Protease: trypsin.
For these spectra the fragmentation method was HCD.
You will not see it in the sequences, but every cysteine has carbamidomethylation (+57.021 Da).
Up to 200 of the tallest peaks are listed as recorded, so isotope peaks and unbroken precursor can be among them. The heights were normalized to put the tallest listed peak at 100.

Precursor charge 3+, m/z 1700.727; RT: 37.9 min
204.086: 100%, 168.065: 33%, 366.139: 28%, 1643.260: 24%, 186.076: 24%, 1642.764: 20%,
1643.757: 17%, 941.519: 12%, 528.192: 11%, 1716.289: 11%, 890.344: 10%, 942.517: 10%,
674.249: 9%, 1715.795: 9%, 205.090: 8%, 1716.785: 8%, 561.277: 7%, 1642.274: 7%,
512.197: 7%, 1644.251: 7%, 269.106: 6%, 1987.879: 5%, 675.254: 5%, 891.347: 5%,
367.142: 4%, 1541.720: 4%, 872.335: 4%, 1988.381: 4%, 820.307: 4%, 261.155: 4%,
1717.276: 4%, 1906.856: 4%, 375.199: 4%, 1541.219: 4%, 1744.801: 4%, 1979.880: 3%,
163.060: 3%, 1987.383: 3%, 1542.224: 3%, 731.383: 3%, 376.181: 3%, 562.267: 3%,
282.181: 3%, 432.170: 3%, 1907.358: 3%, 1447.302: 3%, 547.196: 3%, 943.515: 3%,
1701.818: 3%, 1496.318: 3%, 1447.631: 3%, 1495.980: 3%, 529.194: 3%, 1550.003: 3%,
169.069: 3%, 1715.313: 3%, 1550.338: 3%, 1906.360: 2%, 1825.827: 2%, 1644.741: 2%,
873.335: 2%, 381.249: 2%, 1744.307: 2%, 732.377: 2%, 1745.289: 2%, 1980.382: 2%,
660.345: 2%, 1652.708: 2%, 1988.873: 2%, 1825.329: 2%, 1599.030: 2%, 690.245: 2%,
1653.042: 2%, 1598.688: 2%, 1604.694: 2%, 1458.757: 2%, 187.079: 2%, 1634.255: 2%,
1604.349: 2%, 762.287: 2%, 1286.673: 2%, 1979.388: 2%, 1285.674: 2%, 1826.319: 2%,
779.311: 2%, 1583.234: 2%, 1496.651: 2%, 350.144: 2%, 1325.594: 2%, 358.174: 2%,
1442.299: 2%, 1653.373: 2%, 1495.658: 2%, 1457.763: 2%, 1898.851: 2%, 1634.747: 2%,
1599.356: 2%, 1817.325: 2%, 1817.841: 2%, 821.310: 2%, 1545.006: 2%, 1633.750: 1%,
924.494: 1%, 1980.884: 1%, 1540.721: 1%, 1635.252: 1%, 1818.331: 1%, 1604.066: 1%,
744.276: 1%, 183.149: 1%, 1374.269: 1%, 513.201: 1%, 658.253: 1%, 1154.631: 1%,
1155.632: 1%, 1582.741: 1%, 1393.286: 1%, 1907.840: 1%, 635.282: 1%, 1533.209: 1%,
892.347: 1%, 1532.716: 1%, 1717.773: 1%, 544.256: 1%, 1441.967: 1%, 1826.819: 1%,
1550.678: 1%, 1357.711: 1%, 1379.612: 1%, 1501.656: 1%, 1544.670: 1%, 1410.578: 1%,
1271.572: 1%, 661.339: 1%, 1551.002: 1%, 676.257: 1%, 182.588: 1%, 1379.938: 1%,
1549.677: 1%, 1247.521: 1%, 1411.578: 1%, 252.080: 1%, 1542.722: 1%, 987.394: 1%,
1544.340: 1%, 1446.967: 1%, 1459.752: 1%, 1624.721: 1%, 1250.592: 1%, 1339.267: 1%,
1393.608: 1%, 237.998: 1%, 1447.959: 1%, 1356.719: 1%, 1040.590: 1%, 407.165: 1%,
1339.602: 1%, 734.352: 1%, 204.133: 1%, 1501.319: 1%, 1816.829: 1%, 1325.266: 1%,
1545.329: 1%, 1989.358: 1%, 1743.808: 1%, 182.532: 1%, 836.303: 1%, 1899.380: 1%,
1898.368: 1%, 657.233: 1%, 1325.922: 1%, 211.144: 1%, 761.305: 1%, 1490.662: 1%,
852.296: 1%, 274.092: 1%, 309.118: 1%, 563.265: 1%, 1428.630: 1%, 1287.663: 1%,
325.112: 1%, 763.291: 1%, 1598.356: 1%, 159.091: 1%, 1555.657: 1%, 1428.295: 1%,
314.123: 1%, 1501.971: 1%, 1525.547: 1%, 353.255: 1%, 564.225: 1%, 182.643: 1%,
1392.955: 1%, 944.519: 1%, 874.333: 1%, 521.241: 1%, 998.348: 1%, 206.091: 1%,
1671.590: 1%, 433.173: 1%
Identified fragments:
- 261.155: y3
- 375.199: y4
- 561.277: y5
- 660.345: y6
- 731.383: y7
- 941.519: y9
- 1154.631: y11
- 1285.674: y12
- 1457.763: y14
- 269.106: b2
- 432.170: b3
- 547.196: b4
- 762.287: b6
- 890.344: b7
- 987.394: b8
- 1247.521: b10
- 1410.578: b11
- 358.174: y4-17
- 544.256: y5-17
- 924.494: y9-17
- 744.276: b6-18
- 872.335: b7-18
- 168.065: HexNAc-2H2O oxonium
- 186.076: HexNAc-H2O oxonium
- 204.086: HexNAc oxonium
- 366.139: HexHexNAc oxonium
- 512.197: HexHexNAcFuc oxonium
- 528.192: Hex2HexNAc oxonium
- 1540.721: Y0(2+)
- 1642.274: Y1(2+)
- 183.149: PI-28 internal
- 211.144: PI internal
- 282.181: PIA internal
- 381.249: VPIA internal
- 521.241: PPYY internal
- 635.282: PPYYN internal
- 734.352: PPYYNV internal
- 169.069: HexNAc-2H2O oxonium 13C
- 187.079: HexNAc-H2O oxonium 13C
- 205.090: HexNAc oxonium 13C
- 206.091: HexNAc oxonium 13C2
- 367.142: HexHexNAc oxonium 13C
- 433.173: b3 13C
- 513.201: HexHexNAcFuc oxonium 13C
- 529.194: Hex2HexNAc oxonium 13C
- 763.291: b6 13C
- 873.335: b7-18 13C
- 874.333: b7-18 13C2
- 891.347: b7 13C
- 892.347: b7 13C2
- 942.517: y9 13C
- 943.515: y9 13C2
- 944.519: y9 13C3
- 1155.632: y11 13C
- 1286.673: y12 13C
- 1411.578: b11 13C
- 1458.757: y14 13C
- 1459.752: y14 13C2
- 1541.219: Y0(2+) 13C
- 1541.720: Y0(2+) 13C2
- 1542.224: Y0(2+) 13C3
- 1642.764: Y1(2+) 13C
- 1643.260: Y1(2+) 13C2
- 1643.757: Y1(2+) 13C3
Rank 1: MHYDQSQPPYYNVTAMNVPIAVWNGGK, glycosylated (about 2020 Da of glycan, composition uncertain) 0.90